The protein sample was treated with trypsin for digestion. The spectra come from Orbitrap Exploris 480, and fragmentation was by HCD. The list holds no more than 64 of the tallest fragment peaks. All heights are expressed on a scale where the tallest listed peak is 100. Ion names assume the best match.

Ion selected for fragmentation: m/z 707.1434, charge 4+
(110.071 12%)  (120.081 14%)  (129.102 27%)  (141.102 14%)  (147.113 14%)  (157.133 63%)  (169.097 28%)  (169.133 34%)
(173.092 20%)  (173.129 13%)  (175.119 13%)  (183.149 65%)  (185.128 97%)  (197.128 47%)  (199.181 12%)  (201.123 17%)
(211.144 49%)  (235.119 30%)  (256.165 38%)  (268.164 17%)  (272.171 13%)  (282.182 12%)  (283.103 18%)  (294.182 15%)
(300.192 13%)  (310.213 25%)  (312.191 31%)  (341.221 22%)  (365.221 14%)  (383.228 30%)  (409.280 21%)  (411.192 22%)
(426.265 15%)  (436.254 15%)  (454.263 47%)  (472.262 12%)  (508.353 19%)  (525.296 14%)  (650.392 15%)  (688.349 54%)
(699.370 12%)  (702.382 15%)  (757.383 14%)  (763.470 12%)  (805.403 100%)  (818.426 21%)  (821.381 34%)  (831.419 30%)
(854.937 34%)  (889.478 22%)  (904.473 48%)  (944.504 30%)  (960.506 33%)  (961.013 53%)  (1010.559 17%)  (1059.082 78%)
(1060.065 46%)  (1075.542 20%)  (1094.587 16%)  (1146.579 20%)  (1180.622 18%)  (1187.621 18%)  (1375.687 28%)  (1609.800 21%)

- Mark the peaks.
  175.12: y1+ +R; 821.38: y7+; 411.19: y7++; 1375.69: y12+; 688.35: y12++; 1609.80: y14+ +PH; 805.40: y14++; 854.94: y15++ +V; 904.47: y16++ +V; 961.01: y17++ +I; 1059.08: y19++ +PV; 1094.59: y20++ +A; 185.13: b2+ +AI; 256.17: b3+ +A; 157.13: a2+; 141.10: int. AP-CO; 169.10: int. AP; 169.13: int. PV-CO; 173.09: int. TA; 173.13: int. VT-CO; 183.15: int. PL-CO; 197.13: int. PV; 201.12: int. VT; 211.14: int. PL; 235.12: int. PH; 268.16: int. APV; 282.18: int. IAP; 294.18: int. PLT-H2O; 310.21: int. PVI; 312.19: int. PLT; 383.23: int. APLT; 409.28: int. PVIV; 454.26: int. PLTAA; 110.07: immonium H

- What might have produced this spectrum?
    AIAPLTAAPVIVVPHPVTEKPTTESMR, 99%